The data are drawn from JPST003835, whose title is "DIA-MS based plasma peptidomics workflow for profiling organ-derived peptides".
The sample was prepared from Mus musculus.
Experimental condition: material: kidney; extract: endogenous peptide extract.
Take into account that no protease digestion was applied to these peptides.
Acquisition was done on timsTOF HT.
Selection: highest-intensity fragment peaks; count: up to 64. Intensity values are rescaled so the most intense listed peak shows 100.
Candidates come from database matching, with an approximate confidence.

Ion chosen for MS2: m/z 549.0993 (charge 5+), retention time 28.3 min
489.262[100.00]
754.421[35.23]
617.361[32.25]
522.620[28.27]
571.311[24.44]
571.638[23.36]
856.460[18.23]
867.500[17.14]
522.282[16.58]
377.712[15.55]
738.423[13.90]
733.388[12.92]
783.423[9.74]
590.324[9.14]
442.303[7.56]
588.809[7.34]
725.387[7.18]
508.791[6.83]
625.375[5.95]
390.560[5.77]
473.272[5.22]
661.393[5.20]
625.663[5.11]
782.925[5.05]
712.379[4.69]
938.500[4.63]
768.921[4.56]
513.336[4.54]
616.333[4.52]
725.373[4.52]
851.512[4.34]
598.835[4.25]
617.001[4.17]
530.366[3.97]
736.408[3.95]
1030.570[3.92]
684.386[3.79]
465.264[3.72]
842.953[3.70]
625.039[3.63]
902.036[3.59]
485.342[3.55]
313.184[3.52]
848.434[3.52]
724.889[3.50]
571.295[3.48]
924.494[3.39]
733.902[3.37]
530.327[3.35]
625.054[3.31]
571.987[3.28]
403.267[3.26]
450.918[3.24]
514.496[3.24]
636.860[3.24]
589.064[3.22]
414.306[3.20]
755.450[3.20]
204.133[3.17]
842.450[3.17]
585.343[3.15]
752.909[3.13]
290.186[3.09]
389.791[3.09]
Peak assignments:
* 377.712 = y6++
* 450.918 = b12+++
* 473.272 = b8-NH3++
* 489.262 = b13+++
* 508.791 = b9-NH3++
* 522.282 = b14+++
* 522.620 = b14+++ M+1
* 530.327 = y4
* 571.311 = b15+++
* 590.324 = b10-NH3++
* 598.835 = b10++
* 617.361 = y5
* 625.663 = b16+++
* 724.889 = y12++
* 733.388 = b13++
* 736.408 = y6-H2O
* 754.421 = y6
* 782.925 = b14++
* 856.460 = b15++
* 867.500 = y7
* 1030.570 = y8
Plausible peptides:
* LRRPPGREAYPGDVFYLHSRLLE | 90%
Precursor mass error: +1.4 ppm
Explained intensity: 63%
Bonds covered: 10 of 22
Taxon: Mus musculus
Precursor neutral mass: 2740.460 Da